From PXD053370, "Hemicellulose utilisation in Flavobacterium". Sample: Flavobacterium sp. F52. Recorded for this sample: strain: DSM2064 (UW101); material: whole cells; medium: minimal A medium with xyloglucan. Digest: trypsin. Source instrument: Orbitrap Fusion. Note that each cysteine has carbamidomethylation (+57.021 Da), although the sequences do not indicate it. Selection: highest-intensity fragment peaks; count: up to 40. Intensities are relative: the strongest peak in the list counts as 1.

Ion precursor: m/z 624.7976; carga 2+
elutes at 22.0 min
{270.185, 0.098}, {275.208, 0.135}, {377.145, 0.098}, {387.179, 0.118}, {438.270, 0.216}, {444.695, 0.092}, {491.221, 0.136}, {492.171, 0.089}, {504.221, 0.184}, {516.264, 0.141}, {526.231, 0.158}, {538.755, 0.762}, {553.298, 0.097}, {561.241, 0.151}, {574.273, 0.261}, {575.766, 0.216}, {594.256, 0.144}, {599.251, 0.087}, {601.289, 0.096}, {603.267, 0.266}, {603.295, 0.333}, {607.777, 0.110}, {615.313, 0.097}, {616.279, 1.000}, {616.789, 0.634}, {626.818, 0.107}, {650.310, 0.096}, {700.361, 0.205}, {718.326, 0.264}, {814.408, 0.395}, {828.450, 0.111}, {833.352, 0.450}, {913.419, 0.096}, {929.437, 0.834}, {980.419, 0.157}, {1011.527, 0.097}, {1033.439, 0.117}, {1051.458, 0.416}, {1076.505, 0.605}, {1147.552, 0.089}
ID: TAFDNFDYKK (0.99)
Molecular formula: C58H81N13O18
Explained intensity: 49%
Cleavages seen: 8 of 9
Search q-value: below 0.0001
Peak annotations: 275.208 (y2); 438.270 (y3); 553.298 (y4); 700.361 (y5); 814.408 (y6); 929.437 (y7); 1076.505 (y8); 538.755 (y8^2); 1147.552 (y9); 574.273 (y9^2); 616.279 (parent-NH3^2); 377.145 (internal FDN); 492.171 (internal DNFD)